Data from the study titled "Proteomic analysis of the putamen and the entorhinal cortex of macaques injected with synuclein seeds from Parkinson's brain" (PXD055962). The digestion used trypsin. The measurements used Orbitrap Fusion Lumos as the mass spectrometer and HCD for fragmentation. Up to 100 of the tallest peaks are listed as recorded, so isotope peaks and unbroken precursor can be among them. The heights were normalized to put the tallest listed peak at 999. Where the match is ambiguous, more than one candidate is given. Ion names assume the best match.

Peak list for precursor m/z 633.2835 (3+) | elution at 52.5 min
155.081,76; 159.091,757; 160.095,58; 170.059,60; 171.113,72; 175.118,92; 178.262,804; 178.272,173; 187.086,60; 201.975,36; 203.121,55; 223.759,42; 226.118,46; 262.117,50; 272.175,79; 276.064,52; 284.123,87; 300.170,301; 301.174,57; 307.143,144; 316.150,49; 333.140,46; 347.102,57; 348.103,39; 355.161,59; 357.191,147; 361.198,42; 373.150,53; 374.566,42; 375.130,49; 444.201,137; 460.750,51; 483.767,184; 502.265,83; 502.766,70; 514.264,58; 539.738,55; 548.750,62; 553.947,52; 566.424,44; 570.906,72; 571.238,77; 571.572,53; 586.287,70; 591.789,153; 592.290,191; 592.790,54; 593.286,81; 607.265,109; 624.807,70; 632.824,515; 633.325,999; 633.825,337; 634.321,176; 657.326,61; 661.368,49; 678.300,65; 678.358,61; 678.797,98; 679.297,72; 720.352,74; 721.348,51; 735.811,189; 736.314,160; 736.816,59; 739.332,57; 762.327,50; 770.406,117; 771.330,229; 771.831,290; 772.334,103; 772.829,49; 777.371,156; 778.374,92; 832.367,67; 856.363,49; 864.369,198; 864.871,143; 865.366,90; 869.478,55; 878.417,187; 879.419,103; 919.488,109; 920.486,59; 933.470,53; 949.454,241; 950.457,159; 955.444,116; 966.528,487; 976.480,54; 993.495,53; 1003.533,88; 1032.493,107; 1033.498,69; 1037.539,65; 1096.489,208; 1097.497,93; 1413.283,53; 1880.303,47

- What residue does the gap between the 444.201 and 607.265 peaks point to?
  Subtraction gives 163.064, which matches the residue mass of tyrosine (Y) (163.063).

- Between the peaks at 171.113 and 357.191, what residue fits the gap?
  The gap is 186.078, which matches tryptophan (W), residue mass 186.079.

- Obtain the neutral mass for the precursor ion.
  (m/z − 1.00728) × 3 = 1896.829 Da.

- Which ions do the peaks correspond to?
  307.143 y2 +C(+57.02)K
444.201 y3 +H
607.265 y4 +Y
720.352 y5 +L
777.371 y6 +G
878.417 y7 +T
949.454 y8 +A
1096.489 y9 +M(+15.99)
548.750 y9++
678.300 y11++ +C(+57.02)V
735.811 y12++ +D
771.330 y13++ +A
864.369 y14++ +W
171.113 b2 +GL
357.191 b3 +W
1032.493 y9-CH4SO
539.738 y9-H2O++
739.332 y13-CH4SO++
762.327 y13-H2O++
832.367 y14-CH4SO++
347.102 internal ADC(+57.02)
373.150 internal WAD
375.130 internal DC(+57.02)V
159.091 Imm-W
160.095 Imm-W M+1
678.797 y11++ M+1
679.297 y11++ M+2
736.314 y12++ M+1
736.816 y12++ M+2
771.831 y13++ M+1
772.334 y13++ M+2
772.829 y13++ M+3
778.374 y6 M+1
864.871 y14++ M+1
865.366 y14++ M+2
879.419 y7 M+1
950.457 y8 M+1
1033.498 y9-CH4SO M+1
1097.497 y9 M+1

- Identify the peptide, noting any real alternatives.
  GLWADC(+57.02)VM(+15.99)ATGLYHC(+57.02)K
Confidence in the match: secure, 99%

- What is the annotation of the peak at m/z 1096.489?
  mz=1096.489; ion=y9; description=the last 9 residues (MATGLYHCK), charge 1+

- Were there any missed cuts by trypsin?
  Missed cleavages: none.

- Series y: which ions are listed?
  y2, y3, y4, y5, y6, y7, y8, y9, y11, y12, y13 and y14.